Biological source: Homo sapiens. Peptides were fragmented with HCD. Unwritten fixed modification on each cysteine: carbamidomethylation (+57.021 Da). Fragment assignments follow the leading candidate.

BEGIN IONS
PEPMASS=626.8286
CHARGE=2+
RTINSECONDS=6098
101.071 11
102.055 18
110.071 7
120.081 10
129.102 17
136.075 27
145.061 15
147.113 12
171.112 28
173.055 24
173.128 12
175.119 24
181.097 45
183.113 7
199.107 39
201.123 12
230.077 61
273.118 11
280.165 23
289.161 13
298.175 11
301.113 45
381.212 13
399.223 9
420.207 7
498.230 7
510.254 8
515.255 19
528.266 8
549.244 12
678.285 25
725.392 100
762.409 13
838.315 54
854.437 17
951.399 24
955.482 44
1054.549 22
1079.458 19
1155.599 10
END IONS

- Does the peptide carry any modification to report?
  Modifications to report: none.

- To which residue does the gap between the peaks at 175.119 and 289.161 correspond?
  A gap of 114.042 fits asparagine (N), residue mass 114.043.

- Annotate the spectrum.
  immonium E = 102.055; a2 = 171.112; TV-28 internal = 173.128; y1 = 175.119; b2-18 = 181.097; TV-18 internal = 183.113; b2 = 199.107; TV internal = 201.123; b3-18 = 280.165; y2 = 289.161; b3 = 298.175; b4-18 = 381.212; b4 = 399.223; y4-17 = 498.230; b5-18 = 510.254; y4 = 515.255; b5 = 528.266; y6 = 725.392; y7 = 854.437; y8 = 955.482; y9 = 1054.549; y10 = 1155.599

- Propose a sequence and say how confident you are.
  PTVTEPLPENR, probability 99%

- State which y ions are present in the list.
  y1, y2, y4, y6, y7, y8, y9 and y10.

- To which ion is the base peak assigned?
  The peak at m/z 725.392 is y6: the last 6 residues (PLPENR), charge 1+.

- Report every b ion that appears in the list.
  b2, b3, b4 and b5.

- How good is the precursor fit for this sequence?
  Error -2.6 ppm vs. calculated m/z 626.8302.